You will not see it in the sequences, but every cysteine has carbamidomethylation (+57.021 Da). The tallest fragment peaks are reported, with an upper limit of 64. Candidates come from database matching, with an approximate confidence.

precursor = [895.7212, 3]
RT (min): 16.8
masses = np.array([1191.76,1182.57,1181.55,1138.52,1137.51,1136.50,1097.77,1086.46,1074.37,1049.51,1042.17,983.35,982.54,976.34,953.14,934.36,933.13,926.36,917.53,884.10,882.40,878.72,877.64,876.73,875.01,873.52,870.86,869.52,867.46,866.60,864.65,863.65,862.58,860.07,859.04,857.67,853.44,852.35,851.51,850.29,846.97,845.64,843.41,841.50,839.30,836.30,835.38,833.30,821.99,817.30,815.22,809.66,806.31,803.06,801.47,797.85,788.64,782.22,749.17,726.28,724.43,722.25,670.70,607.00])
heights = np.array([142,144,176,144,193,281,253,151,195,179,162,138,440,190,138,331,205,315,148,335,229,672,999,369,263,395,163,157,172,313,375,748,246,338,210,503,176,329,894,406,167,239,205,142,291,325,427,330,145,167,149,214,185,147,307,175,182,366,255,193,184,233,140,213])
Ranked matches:
* LEHS(ph)KESQESADQSDVIDSQASSK - 0.25
* LEHSKES(ph)QESADQSDVIDSQASSK - 0.20
* LEHSKESQES(ph)ADQSDVIDSQASSK - 0.20
* LEHSKESQESADQS(ph)DVIDSQASSK - 0.10
Positional isomers that this scan does not fully resolve.
Precursor neutral mass: 2684.142 Da
Assignments for the leading candidate: 722.25 y7 | 835.38 y8 | 934.36 y9 | 1049.51 y10 | 1136.50 y11 | 926.36 b16++ | 982.54 b17++ | 726.28 b13-H3PO4++ or y14++ | 876.73 b15++ or b16-H3PO4++

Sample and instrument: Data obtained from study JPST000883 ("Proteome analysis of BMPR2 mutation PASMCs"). The biological source of the sample is Mus musculus. Sample details: material: pulmonary artery smooth muscle cells; genotype: BMPR2 mutant, PERK conditional knockout; treatment: hypoxia. Proteins were digested with trypsin. The mass spectrometer was Orbitrap Fusion ETD. MS2 resolution: low (0.5 m/z tolerance).